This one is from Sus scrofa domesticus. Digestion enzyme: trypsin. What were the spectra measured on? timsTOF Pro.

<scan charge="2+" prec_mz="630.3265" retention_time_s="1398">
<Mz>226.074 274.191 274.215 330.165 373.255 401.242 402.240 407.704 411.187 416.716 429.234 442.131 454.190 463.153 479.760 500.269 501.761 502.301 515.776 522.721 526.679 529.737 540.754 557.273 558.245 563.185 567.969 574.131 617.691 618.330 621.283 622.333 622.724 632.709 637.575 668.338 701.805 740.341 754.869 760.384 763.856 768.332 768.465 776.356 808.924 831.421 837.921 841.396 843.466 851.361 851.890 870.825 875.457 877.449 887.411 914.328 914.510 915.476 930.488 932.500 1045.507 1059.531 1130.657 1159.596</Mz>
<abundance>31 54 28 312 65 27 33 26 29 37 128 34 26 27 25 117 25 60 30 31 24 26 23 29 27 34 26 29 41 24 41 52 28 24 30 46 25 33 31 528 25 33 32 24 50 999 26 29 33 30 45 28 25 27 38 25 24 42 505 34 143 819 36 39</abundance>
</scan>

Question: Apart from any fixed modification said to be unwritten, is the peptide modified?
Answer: No, none.

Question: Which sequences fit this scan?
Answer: TVEVAEEEVVR
Reliability: near certain, 99%

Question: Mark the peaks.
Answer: 274.191 = y2 +VR, 373.255 = y3 +V, 502.301 = y4 +E, 760.384 = y6 +EE, 831.421 = y7 +A, 930.488 = y8 +V, 1059.531 = y9 +E, 330.165 = b3 +TVE, 429.234 = b4 +V, 500.269 = b5 +A, 407.704 = y7-NH3++, 740.341 = b7-H2O, 401.242 = a4

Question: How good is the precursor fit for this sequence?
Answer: The theoretical m/z is 630.3275, which gives an error of -1.6 ppm.

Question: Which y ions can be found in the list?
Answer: y2, y3, y4, y6, y7, y8 and y9.

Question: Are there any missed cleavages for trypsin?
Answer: None present.